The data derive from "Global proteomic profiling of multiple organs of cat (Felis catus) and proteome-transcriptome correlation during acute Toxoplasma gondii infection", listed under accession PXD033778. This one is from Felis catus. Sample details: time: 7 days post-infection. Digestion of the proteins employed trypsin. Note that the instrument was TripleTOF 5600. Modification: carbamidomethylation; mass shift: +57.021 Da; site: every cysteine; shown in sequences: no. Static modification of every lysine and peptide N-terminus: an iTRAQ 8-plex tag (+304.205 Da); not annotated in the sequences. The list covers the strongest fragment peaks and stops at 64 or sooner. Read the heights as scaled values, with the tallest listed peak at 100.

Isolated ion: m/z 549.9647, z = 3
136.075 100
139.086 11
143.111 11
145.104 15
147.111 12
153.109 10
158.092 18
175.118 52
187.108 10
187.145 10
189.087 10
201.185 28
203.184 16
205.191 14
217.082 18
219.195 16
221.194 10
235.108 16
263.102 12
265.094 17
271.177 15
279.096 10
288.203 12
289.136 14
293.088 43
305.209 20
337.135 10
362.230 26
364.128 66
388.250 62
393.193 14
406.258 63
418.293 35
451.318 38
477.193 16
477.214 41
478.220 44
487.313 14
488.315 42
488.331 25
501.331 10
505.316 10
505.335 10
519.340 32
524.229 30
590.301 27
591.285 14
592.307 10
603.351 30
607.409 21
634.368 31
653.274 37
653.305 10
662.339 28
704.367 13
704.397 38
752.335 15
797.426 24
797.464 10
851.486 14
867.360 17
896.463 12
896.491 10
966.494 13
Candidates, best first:
  TIYDFTDTVIR [99%]
Modifications: only the fixed ones; Formula: C68[13C]7H118N17[15N]O23; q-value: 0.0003; Species: Felis catus; Neutral mass: 1646.872 Da; Order not fixed by the main ion series: T8-V9
Labelled peaks: 136.075 is Y immonium | 158.092 is y(1)-NH3 | 175.118 is y(1) | 271.177 is y(2)-NH3 | 288.203 is y(2) | 305.209 is tag ion | 406.258 is b(1) | 488.315 is y(4) | 501.331 is b(2)-H2O | 519.340 is b(2) | 603.351 is y(5) | 704.397 is y(6) | 797.426 is b(4) | 966.494 is y(8)